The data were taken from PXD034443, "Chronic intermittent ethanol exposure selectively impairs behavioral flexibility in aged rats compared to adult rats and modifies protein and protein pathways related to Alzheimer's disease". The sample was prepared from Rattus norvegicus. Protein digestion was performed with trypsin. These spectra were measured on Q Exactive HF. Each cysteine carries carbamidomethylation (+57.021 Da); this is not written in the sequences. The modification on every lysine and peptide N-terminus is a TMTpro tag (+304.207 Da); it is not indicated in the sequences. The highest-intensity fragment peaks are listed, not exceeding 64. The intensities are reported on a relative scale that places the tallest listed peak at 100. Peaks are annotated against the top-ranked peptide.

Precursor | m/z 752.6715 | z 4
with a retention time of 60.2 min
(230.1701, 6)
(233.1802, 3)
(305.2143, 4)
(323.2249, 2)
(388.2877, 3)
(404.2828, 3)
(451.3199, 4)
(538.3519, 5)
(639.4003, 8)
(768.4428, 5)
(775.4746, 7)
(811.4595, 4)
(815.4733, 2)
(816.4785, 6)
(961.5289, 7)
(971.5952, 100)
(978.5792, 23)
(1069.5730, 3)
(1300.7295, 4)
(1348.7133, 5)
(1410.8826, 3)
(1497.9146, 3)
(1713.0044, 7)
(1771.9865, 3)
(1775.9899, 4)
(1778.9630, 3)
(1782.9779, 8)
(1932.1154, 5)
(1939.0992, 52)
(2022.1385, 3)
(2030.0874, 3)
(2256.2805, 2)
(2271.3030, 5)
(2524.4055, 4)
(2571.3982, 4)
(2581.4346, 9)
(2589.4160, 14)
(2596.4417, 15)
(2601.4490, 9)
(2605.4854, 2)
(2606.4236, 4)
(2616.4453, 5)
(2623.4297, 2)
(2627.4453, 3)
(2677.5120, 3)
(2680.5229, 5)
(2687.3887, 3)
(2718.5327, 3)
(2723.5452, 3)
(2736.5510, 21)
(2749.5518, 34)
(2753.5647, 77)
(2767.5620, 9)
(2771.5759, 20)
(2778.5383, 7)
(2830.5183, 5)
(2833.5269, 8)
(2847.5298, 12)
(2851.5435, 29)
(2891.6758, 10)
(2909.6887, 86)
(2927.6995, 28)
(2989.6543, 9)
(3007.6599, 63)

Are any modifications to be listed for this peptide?
Yes, it bears phosphorylation on T7.

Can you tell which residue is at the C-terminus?
Lysine (K).

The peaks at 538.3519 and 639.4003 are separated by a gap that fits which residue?
Peak-to-peak difference 101.0484; matches threonine (T), residue mass 101.0477.

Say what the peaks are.
451.3199 -> y1+ +K | 538.3519 -> y2+ +S | 639.4003 -> y3+ +T | 768.4428 -> y4+ +E | 978.5792 -> y6+ +PL | 1410.8826 -> y7+ +K | 1497.9146 -> y8+ +S | 1713.0044 -> y10+ +SQ | 1939.0992 -> y12+ +PE | 404.2828 -> b1+ +V | 775.4746 -> b5+ | 1069.5730 -> b7+ +LT[+79.9663] | 2030.0874 -> b13+ | 2022.1385 -> y13-H3PO4+ | 971.5952 -> b7-H3PO4+ | 1932.1154 -> b13-H3PO4+ | 2271.3030 -> b16-H3PO4+ | 3007.6599 -> precursor+ | 961.5289 -> internal-PESQSK | 305.2143 -> intact tag

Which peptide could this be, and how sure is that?
- VSAGRLT[+79.9663]PESQSKPLETSK (98%)

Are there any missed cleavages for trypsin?
The count is 1, after R5.